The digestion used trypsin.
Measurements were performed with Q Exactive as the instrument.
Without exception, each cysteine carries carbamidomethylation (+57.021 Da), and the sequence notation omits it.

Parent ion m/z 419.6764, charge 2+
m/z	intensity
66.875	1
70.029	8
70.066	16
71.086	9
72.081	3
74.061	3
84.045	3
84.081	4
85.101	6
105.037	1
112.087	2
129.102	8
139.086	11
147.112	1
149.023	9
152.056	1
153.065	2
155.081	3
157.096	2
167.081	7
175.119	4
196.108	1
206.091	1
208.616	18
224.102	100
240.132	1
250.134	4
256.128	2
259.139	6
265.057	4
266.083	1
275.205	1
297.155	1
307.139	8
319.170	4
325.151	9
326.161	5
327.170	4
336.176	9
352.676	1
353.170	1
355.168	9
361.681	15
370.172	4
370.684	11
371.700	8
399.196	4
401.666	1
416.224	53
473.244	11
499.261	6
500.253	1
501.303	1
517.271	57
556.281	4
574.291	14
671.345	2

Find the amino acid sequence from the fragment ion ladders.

Given a precursor m/z of 419.6764 and a charge of 2+, the neutral mass equals 837.338 Da.

y ions read from the C-terminal end; the starting point is water plus a proton (19.018):
y1 175.119: +156.101 = R
y3 319.170: +144.051 = a gap that could be G + S
y4 416.224: +97.054 = P
y5 517.271: +101.047 = T
y6 574.291: +57.020 = G
y7 671.345: +97.054 = P
MH+ exceeds the last y ion by 167.00, corresponding to S(+79.97)

That gives S[Phospho]PGTP{144.051}R; these steps do not settle the rest.

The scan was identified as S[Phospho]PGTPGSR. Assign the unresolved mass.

144.051 Da is GS, whose residues add up to 144.053.
The whole peptide comes to 837.338 Da, against 837.338 measured.

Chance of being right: 0.99
Fragment matches: {"b3-H3PO4": 224.102, "y5": 517.271, "y4": 416.224, "y4++": 208.616, "imm P": 70.066, "y6": 574.291, "precursor-H3PO4++": 370.684, "b4-H3PO4": 325.151, "y7++": 336.176, "b2-H3PO4": 167.081, "y5-H2O": 499.261, "y5++": 259.139, "y5-H2O++": 250.134, "y6-H2O": 556.281, "y4-NH3": 399.196, "y3": 319.170, "y1": 175.119, "y7-H2O++": 327.170, "b2": 265.057, "imm T": 74.061, "internal PG": 155.081, "internal PGT": 256.128, "y7": 671.345, "imm R-NH3": 112.087}